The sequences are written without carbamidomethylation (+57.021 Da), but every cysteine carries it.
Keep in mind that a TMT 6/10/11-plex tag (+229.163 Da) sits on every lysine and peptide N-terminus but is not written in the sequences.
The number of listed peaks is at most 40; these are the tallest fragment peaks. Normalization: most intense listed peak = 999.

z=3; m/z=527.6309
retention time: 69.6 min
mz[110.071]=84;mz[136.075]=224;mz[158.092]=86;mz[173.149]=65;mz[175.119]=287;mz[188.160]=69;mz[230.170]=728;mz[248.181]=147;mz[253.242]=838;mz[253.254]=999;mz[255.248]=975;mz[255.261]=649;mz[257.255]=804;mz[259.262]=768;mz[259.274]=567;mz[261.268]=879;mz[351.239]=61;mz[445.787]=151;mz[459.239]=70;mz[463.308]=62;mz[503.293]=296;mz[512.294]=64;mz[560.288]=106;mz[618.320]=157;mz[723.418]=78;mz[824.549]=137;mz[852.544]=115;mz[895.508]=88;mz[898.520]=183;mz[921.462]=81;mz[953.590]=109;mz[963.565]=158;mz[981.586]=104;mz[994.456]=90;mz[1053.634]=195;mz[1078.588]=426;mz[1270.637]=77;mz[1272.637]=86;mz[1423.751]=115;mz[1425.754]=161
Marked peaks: y1 +R (175.119), y4 +TQV (503.293), y5 +D (618.320), y8 +NFD (994.456), b2²⁺ +KN (351.239), b4 +FD (963.565), b5 +D (1078.588), y1-NH3 (158.092), whole tag (230.170)
Proposed peptide: KNFDDTQVR [0.90]
Modifications: only the fixed ones | Monoisotopic mass: 1579.8724 Da | Mass error: -1.0 ppm | Explained intensity: 20% | Backbone bonds with an ion: 5 of 8 | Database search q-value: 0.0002 | Order not fixed by the main ion series: F3-D4, T6-V8

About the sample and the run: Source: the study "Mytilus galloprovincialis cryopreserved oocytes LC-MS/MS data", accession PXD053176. Source organism: Mytilus galloprovincialis. Experimental condition: material: oocytes; multiplexed conditions: seawater control, DMSO 1.5 M, ethylene glycol 1.5 M, each cryoprotectant with flash freezing or monitored slow freezing; fraction: 5. Enzyme used for proteolysis: trypsin. Acquisition instrument: LTQ Orbitrap Elite.